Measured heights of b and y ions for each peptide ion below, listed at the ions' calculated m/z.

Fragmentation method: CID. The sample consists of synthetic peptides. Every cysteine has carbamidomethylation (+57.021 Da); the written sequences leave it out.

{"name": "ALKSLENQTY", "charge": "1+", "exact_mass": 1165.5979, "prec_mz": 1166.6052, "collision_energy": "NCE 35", "peakList": [[400.255, 5, "b4"], [411.187, 2, "y3"], [513.340, 20, "b5"], [525.230, 7, "y4"], [642.382, 73, "b6"], [654.273, 4, "y5"], [756.425, 44, "b7"], [767.357, 14, "y6"], [854.389, 13, "y7"], [884.484, 80, "b8"], [982.484, 77, "y8"], [985.531, 100, "b9"], [1095.568, 4, "y9"]]}

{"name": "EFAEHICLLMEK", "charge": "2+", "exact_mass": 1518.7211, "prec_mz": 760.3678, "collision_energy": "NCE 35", "peakList": [[276.155, 12, "y2"], [277.118, 6, "b2"], [348.155, 11, "b3"], [364.174, 1, "b6++"], [397.201, 4, "y6++"], [407.196, 26, "y3"], [444.189, 11, "b7++"], [477.198, 12, "b4"], [520.280, 15, "y4"], [522.272, 15, "y8++"], [557.273, 10, "b9++"], [614.257, 47, "b5"], [622.312, 49, "y10++"], [633.364, 25, "y5"], [687.315, 38, "b11++"], [727.341, 100, "b6"], [793.395, 38, "y6"], [887.372, 16, "b7"], [906.479, 49, "y7"], [1000.456, 6, "b8"], [1043.538, 32, "y8"], [1113.540, 34, "b9"], [1172.580, 9, "y9"], [1243.617, 23, "y10"], [1244.580, 17, "b10"], [1373.623, 27, "b11"], [1390.686, 6, "y11"]]}

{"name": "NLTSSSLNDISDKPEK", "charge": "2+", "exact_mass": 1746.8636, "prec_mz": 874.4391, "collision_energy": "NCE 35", "peakList": [[276.155, 2, "y2"], [329.182, 5, "b3"], [373.208, 42, "y3"], [416.214, 1, "b4"], [466.240, 1, "y8++"], [501.303, 56, "y4"], [503.246, 3, "b5"], [523.262, 1, "y9++"], [579.804, 1, "y10++"], [590.278, 3, "b6"], [616.330, 7, "y5"], [623.320, 4, "y11++"], [688.339, 3, "b13++"], [703.362, 48, "y6"], [710.352, 26, "y13++"], [760.876, 100, "y14++"], [801.386, 3, "b15++"], [816.446, 45, "y7"], [817.405, 35, "b8"], [817.418, 35, "y15++"], [931.473, 24, "y8"], [932.432, 24, "b9"], [1045.516, 63, "y9"], [1132.548, 3, "b11"], [1158.600, 27, "y10"], [1245.632, 34, "y11"], [1247.575, 34, "b12"], [1332.664, 30, "y12"], [1375.670, 17, "b13"], [1419.696, 41, "y13"], [1472.723, 1, "b14"], [1520.744, 26, "y14"], [1601.765, 6, "b15"]]}

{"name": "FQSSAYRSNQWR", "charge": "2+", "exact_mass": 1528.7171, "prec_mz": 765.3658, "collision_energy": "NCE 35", "peakList": [[276.134, 36, "b2"], [361.198, 20, "y2"], [363.166, 12, "b3"], [423.720, 2, "y6++"], [450.198, 4, "b4"], [464.220, 1, "b8++"], [489.257, 16, "y3"], [505.252, 11, "y7++"], [521.235, 8, "b5"], [521.241, 8, "b9++"], [540.770, 19, "y8++"], [584.286, 23, "y9++"], [585.270, 5, "b10++"], [603.300, 28, "y4"], [627.802, 20, "y10++"], [678.310, 9, "b11++"], [684.299, 7, "b6"], [690.332, 100, "y5"], [840.400, 41, "b7"], [846.433, 3, "y6"], [927.432, 10, "b8"], [1009.496, 5, "y7"], [1041.475, 29, "b9"], [1080.533, 6, "y8"], [1167.565, 1, "y9"], [1169.533, 55, "b10"], [1254.597, 4, "y10"], [1355.613, 64, "b11"], [1382.656, 1, "y11"]]}

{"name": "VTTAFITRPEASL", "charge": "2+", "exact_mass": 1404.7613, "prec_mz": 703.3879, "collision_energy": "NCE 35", "peakList": [[201.123, 1, "b2"], [219.134, 2, "y2"], [290.171, 1, "y3"], [302.171, 1, "b3"], [336.687, 1, "y6++"], [373.208, 3, "b4"], [387.211, 1, "y7++"], [419.214, 1, "y4"], [445.758, 1, "b8++"], [494.285, 1, "b9++"], [516.266, 82, "y5"], [517.287, 19, "y9++"], [520.277, 7, "b5"], [552.806, 1, "y10++"], [558.806, 1, "b10++"], [594.325, 19, "b11++"], [603.330, 17, "y11++"], [633.361, 11, "b6"], [637.841, 35, "b12++"], [653.854, 1, "y12++"], [672.367, 31, "y6"], [734.408, 6, "b7"], [773.415, 38, "y7"], [886.499, 24, "y8"], [890.509, 100, "b8"], [987.562, 1, "b9"], [1033.568, 20, "y9"], [1104.605, 4, "y10"], [1116.605, 4, "b10"], [1187.642, 11, "b11"], [1205.652, 6, "y11"], [1274.674, 1, "b12"], [1306.700, 1, "y12"]]}

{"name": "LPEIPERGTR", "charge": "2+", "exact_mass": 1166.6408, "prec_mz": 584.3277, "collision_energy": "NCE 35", "peakList": [[175.119, 9, "y1"], [211.144, 7, "b2"], [276.167, 2, "y2"], [309.670, 1, "y5++"], [333.188, 11, "y3"], [340.187, 28, "b3"], [358.196, 12, "y6++"], [414.738, 100, "y7++"], [418.237, 1, "b7++"], [453.271, 11, "b4"], [479.259, 24, "y8++"], [489.289, 25, "y4"], [527.786, 49, "y9++"], [618.332, 1, "y5"], [679.366, 15, "b6"], [715.385, 23, "y6"], [828.469, 8, "y7"], [835.467, 4, "b7"], [892.489, 2, "b8"], [957.511, 4, "y8"], [993.536, 21, "b9"], [1054.564, 1, "y9"]]}

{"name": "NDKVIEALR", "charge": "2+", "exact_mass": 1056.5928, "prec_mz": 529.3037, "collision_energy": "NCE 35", "peakList": [[175.119, 3, "y1"], [230.077, 3, "b2"], [288.203, 2, "y2"], [301.187, 1, "y5++"], [350.721, 1, "y6++"], [358.172, 11, "b3"], [359.240, 16, "y3"], [385.706, 1, "b7++"], [414.769, 38, "y7++"], [442.248, 1, "b8++"], [457.241, 34, "b4"], [472.282, 13, "y8++"], [488.283, 22, "y4"], [570.325, 6, "b5"], [601.367, 100, "y5"], [699.367, 5, "b6"], [700.435, 77, "y6"], [770.404, 2, "b7"], [828.530, 9, "y7"], [883.488, 3, "b8"], [943.557, 1, "y8"]]}

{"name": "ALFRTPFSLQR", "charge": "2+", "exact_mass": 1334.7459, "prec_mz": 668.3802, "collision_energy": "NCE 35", "peakList": [[295.176, 1, "b5++"], [303.178, 4, "y2"], [325.685, 1, "y5++"], [332.197, 3, "b3"], [374.211, 2, "y6++"], [416.262, 7, "y3"], [417.237, 2, "b7++"], [424.735, 2, "y7++"], [460.753, 8, "b8++"], [488.298, 32, "b4"], [502.785, 9, "y8++"], [503.294, 18, "y4"], [517.295, 4, "b9++"], [576.320, 14, "y9++"], [581.324, 3, "b10++"], [589.346, 20, "b5"], [632.862, 5, "y10++"], [650.362, 48, "y5"], [686.398, 2, "b6"], [747.415, 100, "y6"], [833.467, 19, "b7"], [848.462, 74, "y7"], [920.499, 19, "b8"], [1004.564, 2, "y8"], [1033.583, 32, "b9"], [1151.632, 1, "y9"], [1161.641, 50, "b10"]]}

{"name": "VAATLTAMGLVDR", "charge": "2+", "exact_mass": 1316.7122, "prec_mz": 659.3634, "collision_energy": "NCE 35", "peakList": [[242.150, 2, "b3"], [290.146, 12, "y2"], [343.198, 6, "b4"], [345.684, 1, "y6++"], [381.202, 1, "y7++"], [389.214, 20, "y3"], [431.726, 1, "y8++"], [456.282, 19, "b5"], [488.268, 1, "y9++"], [502.298, 19, "y4"], [557.329, 8, "b6"], [559.320, 82, "y5"], [574.311, 11, "y11++"], [609.829, 1, "y12++"], [628.366, 20, "b7"], [690.360, 64, "y6"], [759.407, 26, "b8"], [761.397, 51, "y7"], [816.428, 9, "b9"], [862.445, 100, "y8"], [929.512, 14, "b10"], [975.529, 25, "y9"], [1028.581, 12, "b11"], [1076.577, 15, "y10"], [1143.608, 4, "b12"], [1147.614, 10, "y11"], [1218.651, 1, "y12"]]}

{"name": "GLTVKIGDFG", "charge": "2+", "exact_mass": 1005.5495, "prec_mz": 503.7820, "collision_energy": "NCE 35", "peakList": [[171.113, 19, "b2"], [223.108, 20, "y2"], [272.160, 25, "b3"], [335.218, 1, "b7++"], [338.135, 9, "y3"], [368.205, 1, "y7++"], [371.229, 26, "b4"], [392.732, 1, "b8++"], [395.156, 8, "y4"], [418.729, 97, "y8++"], [466.266, 48, "b9++"], [475.271, 1, "y9++"], [499.324, 1, "b5"], [508.240, 2, "y5"], [612.408, 18, "b6"], [636.335, 72, "y6"], [669.429, 18, "b7"], [735.404, 44, "y7"], [784.456, 24, "b8"], [836.451, 100, "y8"], [931.525, 1, "b9"]]}

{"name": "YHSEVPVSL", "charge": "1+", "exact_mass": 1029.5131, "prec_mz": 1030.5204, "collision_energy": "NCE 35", "peakList": [[301.130, 5, "b2"], [318.202, 1, "y3"], [388.162, 2, "b3"], [415.255, 10, "y4"], [514.324, 5, "y5"], [517.204, 8, "b4"], [616.273, 100, "b5"], [643.366, 1, "y6"], [713.325, 5, "b6"], [730.398, 2, "y7"], [812.394, 23, "b7"], [867.457, 1, "y8"], [899.426, 18, "b8"]]}

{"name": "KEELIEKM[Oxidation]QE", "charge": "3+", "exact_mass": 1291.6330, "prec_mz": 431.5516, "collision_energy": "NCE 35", "peakList": [[148.060, 14, "y1"], [194.097, 1, "b3++"], [250.639, 1, "b4++"], [258.145, 3, "b2"], [276.119, 3, "y2"], [276.128, 3, "y4++"], [307.181, 34, "b5++"], [340.650, 13, "y5++"], [371.703, 26, "b6++"], [387.187, 5, "b3"], [397.192, 11, "y6++"], [423.154, 6, "y3"], [435.750, 1, "b7++"], [453.734, 1, "y7++"], [500.271, 100, "b4"], [509.268, 10, "b8++"], [518.255, 4, "y8++"], [551.249, 22, "y4"], [573.297, 95, "b9++"], [582.776, 3, "y9++"], [613.356, 36, "b5"], [680.292, 39, "y5"], [742.398, 5, "b6"], [793.376, 1, "y6"], [870.493, 3, "b7"], [1017.529, 1, "b8"]]}

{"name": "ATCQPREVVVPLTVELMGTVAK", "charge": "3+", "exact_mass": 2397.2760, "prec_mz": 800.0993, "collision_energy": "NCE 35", "peakList": [[238.147, 1, "y5++"], [317.218, 3, "y3"], [333.123, 1, "b3"], [357.671, 1, "b6++"], [360.210, 1, "y7++"], [418.266, 12, "y4"], [422.193, 1, "b7++"], [461.181, 2, "b4"], [471.727, 4, "b8++"], [474.265, 1, "y9++"], [475.287, 29, "y5"], [521.261, 21, "b9++"], [524.789, 2, "y10++"], [558.234, 2, "b5"], [570.795, 38, "b10++"], [581.331, 2, "y11++"], [606.328, 23, "y6"], [619.322, 9, "b11++"], [629.857, 100, "y12++"], [675.864, 8, "b12++"], [679.392, 14, "y13++"], [714.335, 2, "b6"], [719.412, 15, "y7"], [726.387, 26, "b13++"], [778.460, 12, "y15++"], [840.443, 18, "b15++"], [842.981, 3, "y16++"], [843.378, 3, "b7"], [848.455, 29, "y8"], [896.985, 41, "b16++"], [942.446, 7, "b8"], [947.523, 18, "y9"], [969.558, 3, "y18++"], [1033.588, 5, "y19++"], [1041.515, 30, "b9"], [1041.540, 30, "b19++"], [1048.571, 14, "y10"], [1091.074, 13, "b20++"], [1113.603, 3, "y20++"], [1140.583, 61, "b10"], [1161.655, 3, "y11"], [1237.636, 1, "b11"], [1258.708, 37, "y12"], [1350.720, 2, "b12"], [1357.776, 2, "y13"], [1451.767, 1, "b13"], [1456.844, 1, "y14"], [1550.836, 1, "b14"], [1555.913, 1, "y15"]]}

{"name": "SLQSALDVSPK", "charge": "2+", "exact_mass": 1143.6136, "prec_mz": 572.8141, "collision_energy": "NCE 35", "peakList": [[201.123, 7, "b2"], [244.166, 12, "y2"], [273.150, 1, "y5++"], [329.182, 11, "b3"], [331.198, 62, "y3"], [365.211, 1, "y7++"], [416.214, 7, "b4"], [430.266, 10, "y4"], [472.756, 100, "y9++"], [487.251, 25, "b5"], [529.298, 2, "y10++"], [545.293, 32, "y5"], [600.335, 15, "b6"], [658.377, 63, "y6"], [715.362, 8, "b7"], [729.414, 16, "y7"], [814.430, 50, "b8"], [816.446, 63, "y8"], [901.463, 19, "b9"], [944.505, 27, "y9"], [998.515, 1, "b10"]]}